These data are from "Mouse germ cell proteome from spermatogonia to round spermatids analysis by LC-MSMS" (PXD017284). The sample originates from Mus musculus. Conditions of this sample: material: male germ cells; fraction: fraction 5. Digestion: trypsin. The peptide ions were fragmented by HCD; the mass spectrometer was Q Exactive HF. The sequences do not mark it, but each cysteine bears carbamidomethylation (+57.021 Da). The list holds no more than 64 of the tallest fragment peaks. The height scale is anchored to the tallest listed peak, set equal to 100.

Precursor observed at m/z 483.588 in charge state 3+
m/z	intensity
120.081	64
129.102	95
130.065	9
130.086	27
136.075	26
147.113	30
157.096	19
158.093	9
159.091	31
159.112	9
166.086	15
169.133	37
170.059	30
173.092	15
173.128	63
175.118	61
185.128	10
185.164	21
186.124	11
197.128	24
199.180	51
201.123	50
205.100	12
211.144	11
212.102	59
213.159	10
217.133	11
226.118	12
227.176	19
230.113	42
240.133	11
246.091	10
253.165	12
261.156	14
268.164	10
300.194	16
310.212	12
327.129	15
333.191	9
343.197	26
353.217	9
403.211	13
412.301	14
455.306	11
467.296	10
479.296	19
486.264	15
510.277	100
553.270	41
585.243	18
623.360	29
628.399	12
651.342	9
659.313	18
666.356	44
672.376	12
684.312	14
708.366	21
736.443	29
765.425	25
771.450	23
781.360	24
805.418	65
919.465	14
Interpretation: ILATMNPGGDFGKK
Conf.: high, 99%
Elemental formula: C64H105N17O19S | Theoretical neutral mass: 1447.7493 Da | Bond coverage: 7 of 13 | Source protein: Midasin (Mdn1, A2ANY6) | Observed mass: 1447.742 Da
Labelled peaks:
* 120.081 = F immonium
* 129.102 = y1-H2O
* 130.086 = y1-NH3
* 147.113 = y1
* 199.180 = a2
* 212.102 = int PGG
* 227.176 = b2
* 327.129 = int PGGD
* 333.191 = int FGK
* 403.211 = y8++
* 479.296 = y4
* 651.342 = y6
* 708.366 = y7
* 805.418 = y8
* 919.465 = y9